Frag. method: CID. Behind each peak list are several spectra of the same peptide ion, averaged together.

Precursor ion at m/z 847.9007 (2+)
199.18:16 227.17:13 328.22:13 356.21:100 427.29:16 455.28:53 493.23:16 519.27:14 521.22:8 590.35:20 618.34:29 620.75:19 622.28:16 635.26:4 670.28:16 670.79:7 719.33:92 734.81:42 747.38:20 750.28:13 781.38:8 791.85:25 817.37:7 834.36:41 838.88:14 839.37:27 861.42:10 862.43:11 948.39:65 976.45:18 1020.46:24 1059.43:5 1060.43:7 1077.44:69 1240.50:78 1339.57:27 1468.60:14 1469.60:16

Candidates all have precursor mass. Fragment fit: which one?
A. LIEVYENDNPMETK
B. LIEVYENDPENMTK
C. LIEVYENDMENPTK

B

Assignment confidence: 0.99
Fragment matches: a2 at 199.18; b2 at 227.17; a3 at 328.22; b3 at 356.21; a4 at 427.29; b4 at 455.28; y4 at 493.23; internal EVYE at 521.22; a5 at 590.35; b5 at 618.34; y10++ at 620.75; y5 at 622.28; y11++ at 670.28; y11++ 13C at 670.79; y6 at 719.33; y12++ at 734.81; b6 at 747.38; y7 at 834.36; p-H2O++ at 838.88; p-NH3++ at 839.37; b7 at 861.42; b7 13C at 862.43; y8 at 948.39; b8 at 976.45; y9-H2O at 1059.43; y9 at 1077.44; y10 at 1240.50; y11 at 1339.57; y12 at 1468.60; y12 13C at 1469.60